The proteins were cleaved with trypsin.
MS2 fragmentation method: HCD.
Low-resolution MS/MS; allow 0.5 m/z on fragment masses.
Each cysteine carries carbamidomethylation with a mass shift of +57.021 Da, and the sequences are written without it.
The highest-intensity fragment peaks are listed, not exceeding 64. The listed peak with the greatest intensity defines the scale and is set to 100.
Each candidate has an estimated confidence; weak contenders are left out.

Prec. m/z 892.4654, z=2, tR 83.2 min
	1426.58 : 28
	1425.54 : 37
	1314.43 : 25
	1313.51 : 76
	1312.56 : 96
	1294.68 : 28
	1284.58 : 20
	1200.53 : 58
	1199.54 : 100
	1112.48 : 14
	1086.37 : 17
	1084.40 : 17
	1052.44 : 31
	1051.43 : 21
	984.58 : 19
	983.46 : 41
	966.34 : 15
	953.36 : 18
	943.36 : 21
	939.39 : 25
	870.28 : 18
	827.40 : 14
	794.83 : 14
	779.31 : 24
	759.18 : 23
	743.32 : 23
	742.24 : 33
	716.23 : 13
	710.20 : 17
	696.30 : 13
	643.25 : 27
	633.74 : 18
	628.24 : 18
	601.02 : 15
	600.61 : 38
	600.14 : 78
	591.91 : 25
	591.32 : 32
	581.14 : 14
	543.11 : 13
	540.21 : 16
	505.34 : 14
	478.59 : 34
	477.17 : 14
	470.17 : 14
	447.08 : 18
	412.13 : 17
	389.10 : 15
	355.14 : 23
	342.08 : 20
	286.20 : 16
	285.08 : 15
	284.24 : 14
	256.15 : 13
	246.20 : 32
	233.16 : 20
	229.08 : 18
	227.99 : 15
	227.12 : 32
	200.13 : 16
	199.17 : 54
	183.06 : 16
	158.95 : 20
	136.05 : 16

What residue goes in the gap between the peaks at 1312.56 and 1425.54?
Gap: 112.98 | Match: leucine or isoleucine (L/I) | Residue mass: 113.08

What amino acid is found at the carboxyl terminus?
Asparagine, N.

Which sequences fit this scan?
LFNDHDQLTDLILLN, probability 99%

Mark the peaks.
246.20 -> y2 +LN, 1294.68 -> y11, 742.24 -> b6, 870.28 -> b7 +Q, 983.46 -> b8 +L, 1084.40 -> b9 +T, 1199.54 -> b10 +D, 1312.56 -> b11 +L, 1425.54 -> b12 +I, 229.08 -> y2-NH3, 966.34 -> b8-NH3, 233.16 -> a2, 1284.58 -> a11, 984.58 -> b8 isotope, 1200.53 -> b10 isotope, 1313.51 -> b11 isotope, 1426.58 -> b12 isotope